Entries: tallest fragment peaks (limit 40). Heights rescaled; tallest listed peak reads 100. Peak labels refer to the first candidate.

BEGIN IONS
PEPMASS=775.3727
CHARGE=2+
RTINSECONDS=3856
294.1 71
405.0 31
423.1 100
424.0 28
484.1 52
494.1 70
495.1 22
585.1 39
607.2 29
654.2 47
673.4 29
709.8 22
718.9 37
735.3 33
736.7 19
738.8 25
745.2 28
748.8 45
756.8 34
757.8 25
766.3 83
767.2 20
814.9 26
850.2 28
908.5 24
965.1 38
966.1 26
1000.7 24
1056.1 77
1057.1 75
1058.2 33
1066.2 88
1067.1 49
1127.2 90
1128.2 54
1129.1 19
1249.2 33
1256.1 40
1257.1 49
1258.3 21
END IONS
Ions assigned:
m/z 294.1: y2
m/z 423.1: y3
m/z 494.1: y4
m/z 607.2: y5
m/z 735.3: y6
m/z 850.2: y7
m/z 965.1: y8
m/z 1066.2: y9
m/z 654.2: y11^2+
m/z 718.9: y12^2+
m/z 484.1: b4
m/z 585.1: b5
m/z 1127.2: b10
m/z 709.8: y12-H2O^2+
m/z 766.3: prec-H2O^2+
m/z 424.0: y3 isotope
m/z 495.1: y4 isotope
m/z 966.1: y8 isotope
m/z 1067.1: y9 isotope
m/z 1128.2: b10 isotope
Candidate peptides: {"[+42.0106]-AEQLTDDQIAEFK": 0.99}
Modified residues: acetylation on the N-terminus | Elemental formula: C67H104N16O26 | Precursor error: +0.1 ppm | Share of listed intensity explained: 60% | Bonds covered: 10 of 12 | Order taken from the database: Q3-L4, F12-K13

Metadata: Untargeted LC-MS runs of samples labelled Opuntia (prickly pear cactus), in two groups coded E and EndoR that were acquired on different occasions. Proteolytic enzyme: trypsin. For these spectra the fragmentation method was CID. Fragment m/z values are accurate only to about 0.5.